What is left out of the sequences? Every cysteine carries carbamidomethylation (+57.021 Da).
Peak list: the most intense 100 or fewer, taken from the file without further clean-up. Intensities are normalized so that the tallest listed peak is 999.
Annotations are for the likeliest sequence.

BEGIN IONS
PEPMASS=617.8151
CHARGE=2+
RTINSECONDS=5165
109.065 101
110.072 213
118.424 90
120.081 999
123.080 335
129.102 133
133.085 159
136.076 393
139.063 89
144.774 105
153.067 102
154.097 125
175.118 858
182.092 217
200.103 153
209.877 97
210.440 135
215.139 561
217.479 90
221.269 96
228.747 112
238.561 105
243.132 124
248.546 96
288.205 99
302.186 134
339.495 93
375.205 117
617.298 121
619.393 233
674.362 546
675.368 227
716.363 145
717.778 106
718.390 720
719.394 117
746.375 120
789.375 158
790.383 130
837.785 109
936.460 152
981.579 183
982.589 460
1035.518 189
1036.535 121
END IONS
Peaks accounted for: y1+ +R = 175.12, y3+ +AE = 375.21, y5+ +WL = 674.36, y6+ +D = 789.38, y7+ +F = 936.46, y8+ +V = 1035.52, b2+ +QA = 200.10, b2-H2O+ = 182.09, F immonium = 120.08, y5+ iso1 = 675.37, y6+ iso1 = 790.38
First choice: QAVFDWLAER
Probability: 0.99
Modified residues: none | Elemental formula: C57H83N15O16 | Calculated monoisotopic mass: 1233.6142 Da | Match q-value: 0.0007 | Protein match: Trigger factor C-terminal domain-containing protein (PTTT1_LOCUS6190, A0A8J9RZG7) | Position in protein: 192-201 | Taxon: Phaeodactylum tricornutum | Measured neutral mass: 1233.616 Da | Order not fixed by the main ion series: Q1-A2, W6-L7, A8-E9

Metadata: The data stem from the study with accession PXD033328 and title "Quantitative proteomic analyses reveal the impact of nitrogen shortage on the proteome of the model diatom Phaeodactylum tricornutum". Organism(s): Phaeodactylum tricornutum. Proteins were digested with trypsin. The measurements used Q Exactive HF as the mass spectrometer and HCD for fragmentation.